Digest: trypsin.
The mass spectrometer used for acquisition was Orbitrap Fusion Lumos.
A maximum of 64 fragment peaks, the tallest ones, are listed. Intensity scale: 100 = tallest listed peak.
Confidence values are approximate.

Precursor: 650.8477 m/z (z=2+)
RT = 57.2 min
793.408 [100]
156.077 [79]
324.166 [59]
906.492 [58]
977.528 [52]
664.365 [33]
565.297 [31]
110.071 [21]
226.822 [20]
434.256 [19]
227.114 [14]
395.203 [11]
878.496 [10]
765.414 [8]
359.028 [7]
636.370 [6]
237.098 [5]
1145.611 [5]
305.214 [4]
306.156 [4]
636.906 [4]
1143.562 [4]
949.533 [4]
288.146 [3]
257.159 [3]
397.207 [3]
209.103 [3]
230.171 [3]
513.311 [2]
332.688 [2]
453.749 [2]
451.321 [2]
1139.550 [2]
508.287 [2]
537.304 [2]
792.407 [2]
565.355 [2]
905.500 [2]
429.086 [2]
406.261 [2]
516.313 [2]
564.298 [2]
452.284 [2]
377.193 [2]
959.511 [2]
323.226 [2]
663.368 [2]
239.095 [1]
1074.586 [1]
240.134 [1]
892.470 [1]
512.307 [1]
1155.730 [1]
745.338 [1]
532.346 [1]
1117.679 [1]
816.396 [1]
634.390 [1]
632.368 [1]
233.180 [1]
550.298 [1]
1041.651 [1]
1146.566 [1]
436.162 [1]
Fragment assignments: {"110.071": "imm(H)", "156.077": "y1", "209.103": "y2-H2O", "227.114": "y2", "240.134": "internal-APA", "305.214": "intact tag", "306.156": "y3-H2O", "324.166": "y3", "377.193": "y4-H2O", "395.203": "y4", "406.261": "a1", "434.256": "b1", "508.287": "y5", "537.304": "a2", "565.297": "b2", "636.370": "a3", "664.365": "b3", "765.414": "a4", "793.408": "b4", "878.496": "a5", "906.492": "b5", "949.533": "a6", "959.511": "b6-H2O", "977.528": "b6", "1074.586": "b7", "1145.611": "b8"}
First choice: (tmtpro)-EMVELAPAH
Confidence: 0.99
Molecular formula: C51[13C]7H94N12[15N]2O17S
Calculated mass: 1299.6818 Da
Bonds covered: 8 of 8
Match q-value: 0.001
Peptide ends: one end was not made by the enzyme
Order taken from the database: none